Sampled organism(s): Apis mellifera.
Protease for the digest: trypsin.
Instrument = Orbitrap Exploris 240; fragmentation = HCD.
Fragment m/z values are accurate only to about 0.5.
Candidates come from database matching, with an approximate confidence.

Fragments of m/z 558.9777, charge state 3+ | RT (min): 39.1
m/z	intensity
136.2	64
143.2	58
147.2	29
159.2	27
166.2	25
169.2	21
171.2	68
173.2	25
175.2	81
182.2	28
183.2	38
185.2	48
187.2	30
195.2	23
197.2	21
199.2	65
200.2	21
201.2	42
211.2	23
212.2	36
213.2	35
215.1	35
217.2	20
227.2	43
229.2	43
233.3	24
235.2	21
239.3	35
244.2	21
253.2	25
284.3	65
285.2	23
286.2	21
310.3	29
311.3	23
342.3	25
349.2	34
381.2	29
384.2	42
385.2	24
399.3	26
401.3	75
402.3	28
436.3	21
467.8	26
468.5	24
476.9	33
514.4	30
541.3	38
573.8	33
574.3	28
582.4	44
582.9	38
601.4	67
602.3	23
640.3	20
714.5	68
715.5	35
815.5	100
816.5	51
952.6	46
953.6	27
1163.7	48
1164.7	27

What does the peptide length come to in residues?
A total of 15 residues.

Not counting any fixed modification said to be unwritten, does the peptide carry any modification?
No, none.

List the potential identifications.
{"LGLIDPNHTLSLPER": "99%"}

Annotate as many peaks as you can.
815.5 -> y7, 175.2 -> y1, 401.3 -> y3, 171.2 -> b2, 714.5 -> y6, 601.4 -> y5, 284.3 -> b3, 143.2 -> a2, 816.5 -> y7 isotope, 1163.7 -> y10, 952.6 -> y8, 582.4 -> y10++, 201.2 -> y3++, 715.5 -> y6 isotope, 476.9 -> y8++, 514.4 -> y4, 402.3 -> y3 isotope, 1164.7 -> y10 isotope, 953.6 -> y8 isotope, 467.8 -> y8-H2O++, 399.3 -> y7-H2O++, 602.3 -> y5 isotope

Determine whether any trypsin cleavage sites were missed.
Count: 0.

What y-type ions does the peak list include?
y1, y3, y4, y5, y6, y7, y8 and y10.